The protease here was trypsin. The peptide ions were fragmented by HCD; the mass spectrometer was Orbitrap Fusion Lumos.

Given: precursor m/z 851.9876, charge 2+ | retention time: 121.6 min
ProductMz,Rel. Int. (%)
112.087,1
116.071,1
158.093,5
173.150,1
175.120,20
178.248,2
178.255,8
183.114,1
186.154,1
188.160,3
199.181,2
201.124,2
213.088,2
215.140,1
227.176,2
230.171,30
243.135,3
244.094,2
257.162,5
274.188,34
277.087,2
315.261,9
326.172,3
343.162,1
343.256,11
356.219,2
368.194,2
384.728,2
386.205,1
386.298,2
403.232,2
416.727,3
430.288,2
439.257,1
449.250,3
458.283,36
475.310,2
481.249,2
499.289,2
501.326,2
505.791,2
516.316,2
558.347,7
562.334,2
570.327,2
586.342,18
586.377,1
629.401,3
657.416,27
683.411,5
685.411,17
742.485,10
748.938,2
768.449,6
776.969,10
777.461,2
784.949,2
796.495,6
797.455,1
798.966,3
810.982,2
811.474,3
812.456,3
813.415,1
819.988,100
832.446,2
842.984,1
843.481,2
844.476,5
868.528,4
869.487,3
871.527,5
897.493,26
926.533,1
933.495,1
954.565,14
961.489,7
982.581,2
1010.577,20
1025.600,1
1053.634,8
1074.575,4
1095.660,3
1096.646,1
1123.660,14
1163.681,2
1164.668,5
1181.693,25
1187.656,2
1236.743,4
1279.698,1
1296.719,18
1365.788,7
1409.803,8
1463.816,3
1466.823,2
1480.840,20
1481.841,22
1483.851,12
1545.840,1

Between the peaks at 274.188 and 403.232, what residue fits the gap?
Spacing 129.044 -> glutamate (E), residue mass 129.043.

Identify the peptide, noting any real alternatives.
#1 [+229.1629]-LDQVM[+15.9949]ELLLEVR | 0.99

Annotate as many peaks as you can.
112.087 (imm(R-17)); 158.093 (y1-17); 175.120 (y1); 230.171 (intact tag); 257.162 (y2-17); 274.188 (y2); 315.261 (a1); 343.162 (internal DQV); 343.256 (b1); 356.219 (internal ELL); 386.205 (y3-17); 403.232 (y3); 430.288 (a2); 458.283 (b2); 499.289 (y4-17); 516.316 (y4); 558.347 (a3); 586.342 (b3); 629.401 (y5); 657.416 (a4); 685.411 (b4); 742.485 (y6); 768.449 (b5-64); 819.988 (p-64^2); 832.446 (b5); 842.984 (p-18^2); 843.481 (p-17^2); 871.527 (y7); 897.493 (b6-64); 933.495 (a6); 954.565 (y8-64); 961.489 (b6); 1010.577 (b7-64); 1053.634 (y9-64); 1074.575 (b7); 1123.660 (b8-64); 1181.693 (y10-64); 1187.656 (b8); 1236.743 (b9-64); 1296.719 (y11-64); 1365.788 (b10-64)

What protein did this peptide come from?
Cysteine--tRNA ligase (cysS, B8G1U2), residues 428 to 439.

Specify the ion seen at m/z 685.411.
That peak, m/z 685.411, is b4: the first 4 residues (LDQV), charge 1+.

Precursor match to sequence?
The theoretical value, m/z 851.9842, yields a relative error of +4.0 ppm.